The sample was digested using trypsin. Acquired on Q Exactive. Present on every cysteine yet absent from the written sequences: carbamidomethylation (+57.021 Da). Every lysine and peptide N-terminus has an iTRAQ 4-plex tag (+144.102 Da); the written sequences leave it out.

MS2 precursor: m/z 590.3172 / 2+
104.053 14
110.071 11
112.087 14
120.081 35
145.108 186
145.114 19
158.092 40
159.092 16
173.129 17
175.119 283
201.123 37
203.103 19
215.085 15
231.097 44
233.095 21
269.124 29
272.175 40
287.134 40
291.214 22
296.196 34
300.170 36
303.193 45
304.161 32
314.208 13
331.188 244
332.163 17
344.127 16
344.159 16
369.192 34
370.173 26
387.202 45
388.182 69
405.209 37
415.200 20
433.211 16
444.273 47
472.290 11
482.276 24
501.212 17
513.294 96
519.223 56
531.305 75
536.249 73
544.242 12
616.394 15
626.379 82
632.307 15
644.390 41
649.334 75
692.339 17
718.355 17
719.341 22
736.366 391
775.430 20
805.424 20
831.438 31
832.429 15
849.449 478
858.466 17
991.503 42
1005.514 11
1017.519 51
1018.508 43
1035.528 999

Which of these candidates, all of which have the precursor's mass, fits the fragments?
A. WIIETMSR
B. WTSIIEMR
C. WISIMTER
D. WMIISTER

C fits best.

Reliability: high
Ions assigned: y7 = 849.449; y6 = 736.366; y1 = 175.119; b1 = 331.188; whole tag = 145.108; b3-H2O = 513.294; b4-H2O = 626.379; b3 = 531.305; y5 = 649.334; y4 = 536.249; y3-NH3 = 388.182; y4-NH3 = 519.223; b2 = 444.273; a1 = 303.193; y3-H2O = 387.202; internal TE = 231.097; b4 = 644.390; y2-NH3 = 287.134; y1-NH3 = 158.092; y3 = 405.209; internal IS = 201.123; internal ISI-H2O = 296.196; y2 = 304.161; y7-H2O = 831.438; y6-NH3 = 719.341; internal MT = 233.095; b5 = 775.430; internal TE-CO = 203.103; y6-H2O = 718.355; b6-H2O = 858.466; internal IS-CO = 173.129; internal SIM = 332.163; immonium W = 159.092; internal SIMT = 433.211; y7-NH3 = 832.429; y5-NH3 = 632.307; a4 = 616.394; internal MT-H2O = 215.085; immonium R-NH3 = 112.087; immonium M = 104.053; internal ISI = 314.208; b7 = 1005.514